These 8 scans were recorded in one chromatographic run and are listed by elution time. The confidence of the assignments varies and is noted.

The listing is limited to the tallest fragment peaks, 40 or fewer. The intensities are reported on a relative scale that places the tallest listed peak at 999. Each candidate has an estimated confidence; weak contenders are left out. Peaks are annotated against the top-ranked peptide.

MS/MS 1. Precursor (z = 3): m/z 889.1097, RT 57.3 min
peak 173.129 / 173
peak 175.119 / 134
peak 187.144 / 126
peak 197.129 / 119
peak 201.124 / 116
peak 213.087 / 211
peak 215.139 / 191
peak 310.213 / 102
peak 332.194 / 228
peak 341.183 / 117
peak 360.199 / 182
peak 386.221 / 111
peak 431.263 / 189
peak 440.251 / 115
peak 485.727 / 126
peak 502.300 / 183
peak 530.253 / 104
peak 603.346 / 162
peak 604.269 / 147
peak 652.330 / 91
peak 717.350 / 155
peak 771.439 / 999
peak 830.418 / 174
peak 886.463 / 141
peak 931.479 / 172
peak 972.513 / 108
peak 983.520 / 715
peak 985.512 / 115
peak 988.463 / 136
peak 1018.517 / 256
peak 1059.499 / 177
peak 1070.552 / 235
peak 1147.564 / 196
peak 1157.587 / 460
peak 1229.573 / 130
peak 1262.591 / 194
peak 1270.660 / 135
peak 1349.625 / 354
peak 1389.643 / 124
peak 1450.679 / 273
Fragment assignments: 173.129 -> a2+; 201.124 -> b2+; 213.087 -> int. PD; 332.194 -> y3+; 341.183 -> int. PATA; 386.221 -> y8++; 431.263 -> y4+; 440.251 -> int. PATAV; 485.727 -> b9-H2O++; 502.300 -> y5+; 530.253 -> b10++; 603.346 -> y6+; 771.439 -> y8+; 830.418 -> y17-NH3++; 886.463 -> y9+; 983.520 -> y10+; 988.463 -> b9+; 1059.499 -> b10+; 1070.552 -> y11+; 1157.587 -> y12+; 1229.573 -> b12-H2O+; 1270.660 -> y13+
Top candidate: SLKDEEQSAASTFISSPDPATAVGQK isolated at M+1, 99%
Formula: C113H182N30O44
Explained intensity: 63%
Cleavages seen: 13 of 25
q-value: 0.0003
Source protein: Microtubule-associated protein (MAP4, A0A6P9EYT9)
Protein positions: 590-615
Species: Zalophus californianus

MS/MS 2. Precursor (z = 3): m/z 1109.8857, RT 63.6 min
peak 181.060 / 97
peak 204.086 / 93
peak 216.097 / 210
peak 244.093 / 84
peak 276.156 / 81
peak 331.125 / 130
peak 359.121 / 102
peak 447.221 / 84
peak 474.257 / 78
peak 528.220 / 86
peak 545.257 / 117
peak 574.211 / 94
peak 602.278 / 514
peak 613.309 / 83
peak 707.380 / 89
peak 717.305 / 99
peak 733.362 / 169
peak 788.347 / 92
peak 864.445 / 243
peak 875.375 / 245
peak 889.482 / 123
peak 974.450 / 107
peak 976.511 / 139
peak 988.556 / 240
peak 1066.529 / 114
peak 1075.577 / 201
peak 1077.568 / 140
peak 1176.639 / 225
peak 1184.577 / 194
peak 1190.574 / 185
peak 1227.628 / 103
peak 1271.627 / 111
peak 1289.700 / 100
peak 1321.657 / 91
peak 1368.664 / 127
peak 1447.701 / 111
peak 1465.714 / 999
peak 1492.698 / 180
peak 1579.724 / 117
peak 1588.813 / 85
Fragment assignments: 216.097 -> b2+; 244.093 -> int. QD; 276.156 -> y2+; 331.125 -> b3+; 359.121 -> int. DGGE; 545.257 -> y5+; 574.211 -> b6+; 602.278 -> y6+; 717.305 -> y7+; 733.362 -> y15++; 788.347 -> b8+; 875.375 -> b9+; 974.450 -> y10+; 1184.577 -> y12+; 1368.664 -> y14+; 1447.701 -> y15-H2O+; 1465.714 -> y15+
Top candidate: SQDGGELTSPALGLTAHQVPPSPLVSAN[+0.9840]GPGDEK, 90%
Formula: C142H227N39O53
Explained intensity: 54%
Cleavages seen: 13 of 33
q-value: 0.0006
Source protein: Homer protein homolog 3 (HOMER3, A0A6J2CH31)
Protein positions: 120-153
Species: Zalophus californianus

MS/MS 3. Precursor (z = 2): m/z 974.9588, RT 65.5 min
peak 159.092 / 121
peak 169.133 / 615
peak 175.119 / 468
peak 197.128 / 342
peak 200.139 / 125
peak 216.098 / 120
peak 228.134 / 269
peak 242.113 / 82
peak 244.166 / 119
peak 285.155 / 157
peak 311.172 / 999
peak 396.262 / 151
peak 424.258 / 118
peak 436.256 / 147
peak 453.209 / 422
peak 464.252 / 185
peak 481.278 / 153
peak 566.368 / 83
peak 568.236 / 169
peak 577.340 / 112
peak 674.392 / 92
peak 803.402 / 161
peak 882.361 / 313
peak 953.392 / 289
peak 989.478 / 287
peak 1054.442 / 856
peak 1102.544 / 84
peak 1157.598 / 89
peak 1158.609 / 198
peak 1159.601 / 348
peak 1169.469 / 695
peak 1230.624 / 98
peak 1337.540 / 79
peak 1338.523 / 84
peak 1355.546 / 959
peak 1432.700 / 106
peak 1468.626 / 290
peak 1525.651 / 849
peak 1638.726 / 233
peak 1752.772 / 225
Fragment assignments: 159.092 -> immonium W; 169.133 -> a2+; 175.119 -> y1+; 197.128 -> b2+; 200.139 -> int. NL-CO; 228.134 -> int. NL; 285.155 -> int. NLG; 311.172 -> b3+; 396.262 -> a4+; 424.258 -> b4+; 453.209 -> y3+; 464.252 -> b5-NH3+; 481.278 -> b5+; 568.236 -> y4+; 577.340 -> b6-NH3+; 882.361 -> y7+; 953.392 -> y8+; 1054.442 -> y9+; 1169.469 -> y10+; 1337.540 -> y11-H2O+; 1338.523 -> y11-NH3+; 1355.546 -> y11+; 1468.626 -> y12+; 1525.651 -> y13+; 1638.726 -> y14+; 1752.772 -> y15+
Top candidate: PVNLGLWDTAGQEDYDR, 90%
Formula: C85H125N23O30
Explained intensity: 82%
Cleavages seen: 12 of 16

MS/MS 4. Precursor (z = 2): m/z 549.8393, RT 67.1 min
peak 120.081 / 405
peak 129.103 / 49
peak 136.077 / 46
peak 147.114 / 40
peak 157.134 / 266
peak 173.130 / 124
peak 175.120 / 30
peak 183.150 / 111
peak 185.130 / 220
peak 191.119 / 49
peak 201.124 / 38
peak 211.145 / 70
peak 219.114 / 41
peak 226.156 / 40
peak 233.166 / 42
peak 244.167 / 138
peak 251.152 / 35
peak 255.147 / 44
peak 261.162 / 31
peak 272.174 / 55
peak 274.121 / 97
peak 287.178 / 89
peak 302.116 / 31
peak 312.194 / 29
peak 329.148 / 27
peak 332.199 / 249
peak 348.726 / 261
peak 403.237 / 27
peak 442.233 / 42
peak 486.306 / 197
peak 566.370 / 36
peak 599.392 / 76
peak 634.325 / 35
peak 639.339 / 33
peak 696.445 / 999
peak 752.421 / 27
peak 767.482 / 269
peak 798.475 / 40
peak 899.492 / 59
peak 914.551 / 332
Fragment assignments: 120.081 -> immonium F; 157.134 -> a2+; 175.120 -> y1+; 183.150 -> int. PI-CO; 185.130 -> b2+; 191.119 -> int. FA-CO; 211.145 -> int. PI; 219.114 -> int. FA; 233.166 -> int. LF-CO; 255.147 -> y2-NH3+; 261.162 -> int. LF; 272.174 -> y2+; 312.194 -> int. PIT; 332.199 -> b3+; 348.726 -> y6++; 403.237 -> b4+; 486.306 -> y4+; 599.392 -> y5+; 696.445 -> y6+; 767.482 -> y7+; 914.551 -> y8+
Top candidate: ALFAPITLPR, 99%
Formula: C53H87N13O12
Explained intensity: 79%
Cleavages seen: 7 of 9
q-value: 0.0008
Source protein: Angiotensinogen (AGT, A0A6J2D9B9)
Protein positions: 218-227
Species: Zalophus californianus

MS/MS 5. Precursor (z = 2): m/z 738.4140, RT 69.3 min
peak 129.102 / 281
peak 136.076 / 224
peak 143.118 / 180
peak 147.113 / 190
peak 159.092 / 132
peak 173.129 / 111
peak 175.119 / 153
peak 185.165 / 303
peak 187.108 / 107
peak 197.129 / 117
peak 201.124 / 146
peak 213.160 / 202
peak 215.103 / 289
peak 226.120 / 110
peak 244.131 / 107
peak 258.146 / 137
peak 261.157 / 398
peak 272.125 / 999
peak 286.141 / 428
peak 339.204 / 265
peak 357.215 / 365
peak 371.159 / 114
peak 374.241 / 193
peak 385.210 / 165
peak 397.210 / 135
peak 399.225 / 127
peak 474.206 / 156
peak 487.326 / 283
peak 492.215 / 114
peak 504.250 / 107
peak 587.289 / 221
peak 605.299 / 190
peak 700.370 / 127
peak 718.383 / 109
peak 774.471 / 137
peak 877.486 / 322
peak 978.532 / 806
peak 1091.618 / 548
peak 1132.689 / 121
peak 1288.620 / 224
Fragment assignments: 129.102 -> y1-H2O+; 147.113 -> y1+; 173.129 -> int. SI-CO; 187.108 -> a2+; 201.124 -> int. SI; 215.103 -> b2+; 244.131 -> a3+; 261.157 -> y2+; 272.125 -> b3+; 286.141 -> int. DGL; 357.215 -> y3-NH3+; 374.241 -> y3+; 385.210 -> b4+; 399.225 -> int. DGLL; 487.326 -> y4+; 774.471 -> y7+; 877.486 -> y8+; 978.532 -> y9+; 1091.618 -> y10+
Top candidate: VDGLLTCSSILINK, 99%
Formula: C64H114N16O21S
Explained intensity: 64%
Cleavages seen: 10 of 13
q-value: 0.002
Source protein: N(G),N(G)-dimethylarginine dimethylaminohydrolase 1 isoform X1 (DDAH1, A0A6J2B8N5)
Protein positions: 268-281
Species: Zalophus californianus

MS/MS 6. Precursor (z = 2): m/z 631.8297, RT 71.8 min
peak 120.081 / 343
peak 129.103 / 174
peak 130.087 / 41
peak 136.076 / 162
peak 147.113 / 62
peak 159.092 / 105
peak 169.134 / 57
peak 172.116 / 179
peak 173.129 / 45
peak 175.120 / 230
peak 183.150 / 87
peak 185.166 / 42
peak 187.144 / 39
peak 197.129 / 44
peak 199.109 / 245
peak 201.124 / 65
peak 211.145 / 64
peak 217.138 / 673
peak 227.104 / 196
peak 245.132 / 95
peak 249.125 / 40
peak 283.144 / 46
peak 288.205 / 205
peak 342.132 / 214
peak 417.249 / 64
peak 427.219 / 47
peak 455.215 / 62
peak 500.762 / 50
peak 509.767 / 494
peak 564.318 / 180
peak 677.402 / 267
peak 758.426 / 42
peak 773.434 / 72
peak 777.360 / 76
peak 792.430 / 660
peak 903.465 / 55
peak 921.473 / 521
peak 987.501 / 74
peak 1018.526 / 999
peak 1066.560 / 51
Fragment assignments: 120.081 -> immonium F; 175.120 -> y1+; 183.150 -> int. LP-CO; 199.109 -> int. PE-CO; 211.145 -> int. LP; 217.138 -> a2+; 227.104 -> int. PE; 245.132 -> b2+; 288.205 -> y2+; 342.132 -> int. PED; 417.249 -> y3+; 455.215 -> int. LPED; 500.762 -> y8-H2O++; 509.767 -> y8++; 564.318 -> y4+; 677.402 -> y5+; 792.430 -> y6+; 903.465 -> y7-H2O+; 921.473 -> y7+; 1018.526 -> y8+
Top candidate: MLPEDLFELR, 99%
Formula: C57H91N13O17S
Explained intensity: 80%
Cleavages seen: 8 of 9
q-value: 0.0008
Source protein: Galectin-3-binding protein (LOC113939239, A0A6J2FLH2)
Protein positions: 660-669
Species: Zalophus californianus

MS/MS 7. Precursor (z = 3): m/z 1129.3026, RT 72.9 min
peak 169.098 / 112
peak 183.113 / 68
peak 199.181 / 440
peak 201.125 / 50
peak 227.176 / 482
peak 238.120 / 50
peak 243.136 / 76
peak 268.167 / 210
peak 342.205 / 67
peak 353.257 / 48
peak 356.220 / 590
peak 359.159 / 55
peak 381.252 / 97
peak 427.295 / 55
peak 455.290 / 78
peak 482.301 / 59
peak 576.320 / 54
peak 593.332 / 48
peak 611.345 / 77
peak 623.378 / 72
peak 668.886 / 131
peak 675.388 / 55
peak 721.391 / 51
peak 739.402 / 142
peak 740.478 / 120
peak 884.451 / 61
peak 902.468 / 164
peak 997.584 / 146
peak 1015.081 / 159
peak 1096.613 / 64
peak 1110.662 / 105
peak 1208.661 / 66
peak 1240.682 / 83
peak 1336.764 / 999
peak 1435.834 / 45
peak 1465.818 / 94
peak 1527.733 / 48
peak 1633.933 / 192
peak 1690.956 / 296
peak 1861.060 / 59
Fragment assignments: 169.098 -> int. PA; 199.181 -> a2+; 201.125 -> y2-NH3+; 227.176 -> b2+; 243.136 -> int. LE; 268.167 -> int. VPA; 342.205 -> int. LEV; 356.220 -> b3+; 359.159 -> int. TEQ; 381.252 -> int. PAVL; 427.295 -> a4+; 455.290 -> b4+; 482.301 -> int. PAVLT; 611.345 -> int. PAVLTE; 623.378 -> b6+; 668.886 -> y13++; 740.478 -> y7+; 997.584 -> y10+; 1015.081 -> y21++; 1096.613 -> y22++; 1110.662 -> y11+; 1336.764 -> y13+; 1435.834 -> y14+; 1465.818 -> y29++; 1633.933 -> y16+; 1690.956 -> y17+; 1861.060 -> y19+
Top candidate: LLEVPAVLTEQYPAGLGPTVPELGAEGLRPVAK isolated at M+1, 90%
Formula: C155H254N38O46
Explained intensity: 84%
Cleavages seen: 14 of 32
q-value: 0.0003
Source protein: Isochorismatase domain-containing protein 2 isoform X1 (ISOC2, A0A6P9F6B4)
Protein positions: 49-81
Species: Zalophus californianus

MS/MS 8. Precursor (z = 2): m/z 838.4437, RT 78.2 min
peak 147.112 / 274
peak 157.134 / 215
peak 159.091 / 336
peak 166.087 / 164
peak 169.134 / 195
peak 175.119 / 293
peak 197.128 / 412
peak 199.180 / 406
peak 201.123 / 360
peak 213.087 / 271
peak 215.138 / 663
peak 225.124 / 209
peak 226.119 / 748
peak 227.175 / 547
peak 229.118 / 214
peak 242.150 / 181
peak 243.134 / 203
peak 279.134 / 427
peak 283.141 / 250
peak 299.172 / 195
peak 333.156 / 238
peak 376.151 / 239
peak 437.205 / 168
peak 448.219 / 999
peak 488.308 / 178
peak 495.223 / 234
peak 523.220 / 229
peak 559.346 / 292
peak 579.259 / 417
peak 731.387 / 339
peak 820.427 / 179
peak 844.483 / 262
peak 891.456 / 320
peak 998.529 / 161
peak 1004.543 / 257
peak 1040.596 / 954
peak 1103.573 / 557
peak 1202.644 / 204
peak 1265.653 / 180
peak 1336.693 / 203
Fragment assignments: 166.087 -> y1+; 333.156 -> y3-H2O+; 448.219 -> y4+; 579.259 -> y5+; 998.529 -> b9+
Top candidate: GIMQDVQLLVMPQGF, 65%; else ELGLLRSSGC[+57.0215]SRNAR, 10%
More than one sequence is compatible with the scan.

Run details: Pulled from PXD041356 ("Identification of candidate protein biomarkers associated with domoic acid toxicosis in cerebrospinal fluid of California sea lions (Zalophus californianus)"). In terms of species, the sample is from Zalophus californianus. Recorded for this sample: material: cerebrospinal fluid; setting: stranded animals in rehabilitation, collected post-mortem. Proteolysis: trypsin. Run on Orbitrap Fusion Lumos.